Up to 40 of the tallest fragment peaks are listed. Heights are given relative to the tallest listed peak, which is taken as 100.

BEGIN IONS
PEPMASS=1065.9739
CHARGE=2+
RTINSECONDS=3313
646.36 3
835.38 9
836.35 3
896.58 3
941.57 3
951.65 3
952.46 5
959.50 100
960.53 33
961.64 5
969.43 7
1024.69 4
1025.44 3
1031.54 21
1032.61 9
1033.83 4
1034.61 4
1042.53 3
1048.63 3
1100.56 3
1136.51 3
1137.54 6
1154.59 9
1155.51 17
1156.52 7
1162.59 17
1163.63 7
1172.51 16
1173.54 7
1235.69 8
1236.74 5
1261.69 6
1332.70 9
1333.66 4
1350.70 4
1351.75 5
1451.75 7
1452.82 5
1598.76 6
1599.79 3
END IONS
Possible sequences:
1) FNDGVM[+15.9949]TDYIPTDEELQK (0.90)
Calculated mass: 2129.9463 Da; Explained intensity: 70%; Bonds covered: 6 of 17; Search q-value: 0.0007; Protein match: Tryptophan synthase beta chain (trpB, A0A1M5W8N4); Protein positions: 432-449; Organism: Butyrivibrio fibrisolvens; Measured neutral mass: 2129.933 Da; Residues the ladder does not order: F1-V5, Y9-I10, P11-D13, E14-K18
Matched peaks: y5+ at 646.36, y8-H2O+ at 941.57, y8+ at 959.50, y8+ isotope at 960.53, a9+ at 1031.54, b9-NH3+ at 1042.53, b10-H2O+ at 1154.59, b10-NH3+ at 1155.51, b10-NH3+ isotope at 1156.52, b10+ at 1172.51, b10+ isotope at 1173.54, y10+ at 1235.69, y10+ isotope at 1236.74, y11-H2O+ at 1332.70, y11+ at 1350.70, y12+ at 1451.75, y12+ isotope at 1452.82, y13+ at 1598.76, y13+ isotope at 1599.79

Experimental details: Sample conditions: medium: YCFA medium. Proteins were digested with trypsin. Method used for fragmentation: CID. MS2 resolution: low (0.5 m/z tolerance).